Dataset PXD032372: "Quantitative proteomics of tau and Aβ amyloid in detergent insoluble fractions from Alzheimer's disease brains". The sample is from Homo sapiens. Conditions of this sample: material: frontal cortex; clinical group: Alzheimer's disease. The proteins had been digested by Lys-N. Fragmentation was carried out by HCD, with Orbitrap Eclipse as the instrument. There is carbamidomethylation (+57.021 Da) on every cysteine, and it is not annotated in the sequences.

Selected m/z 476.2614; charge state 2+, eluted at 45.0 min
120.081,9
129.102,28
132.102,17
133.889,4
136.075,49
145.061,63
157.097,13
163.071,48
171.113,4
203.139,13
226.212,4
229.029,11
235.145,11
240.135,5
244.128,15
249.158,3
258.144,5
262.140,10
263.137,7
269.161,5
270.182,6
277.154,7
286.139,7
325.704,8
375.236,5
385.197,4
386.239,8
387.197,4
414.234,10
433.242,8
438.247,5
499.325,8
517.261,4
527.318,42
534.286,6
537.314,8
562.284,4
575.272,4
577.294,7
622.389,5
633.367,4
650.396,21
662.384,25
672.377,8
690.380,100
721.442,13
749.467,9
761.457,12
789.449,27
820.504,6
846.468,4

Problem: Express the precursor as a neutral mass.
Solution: 950.508 Da. Working: subtract the proton mass 1.00728 from the m/z, then multiply by 2.

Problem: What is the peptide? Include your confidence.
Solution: KEGVLYVGS - high

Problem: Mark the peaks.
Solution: 129.102 = internal-GV-CO | 136.075 = imm(Y) | 145.061 = y2-H2O | 157.097 = internal-GV | 163.071 = y2 | 235.145 = internal-YV-CO | 240.135 = b2-H2O | 244.128 = y3-H2O | 249.158 = internal-LY-CO | 258.144 = b2 | 262.140 = y3 | 263.137 = internal-YV | 270.182 = internal-GVL | 277.154 = internal-LY | 286.139 = internal-EGV | 386.239 = a4 | 414.234 = b4 | 433.242 = internal-GVLY | 499.325 = a5 | 527.318 = b5 | 662.384 = a6 | 672.377 = b6-H2O | 690.380 = b6 | 761.457 = a7 | 789.449 = b7 | 846.468 = b8

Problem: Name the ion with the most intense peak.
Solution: The identity of the m/z 690.380 peak is b6: the first 6 residues (KEGVLY), charge 1+.

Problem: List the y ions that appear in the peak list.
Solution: y2 and y3.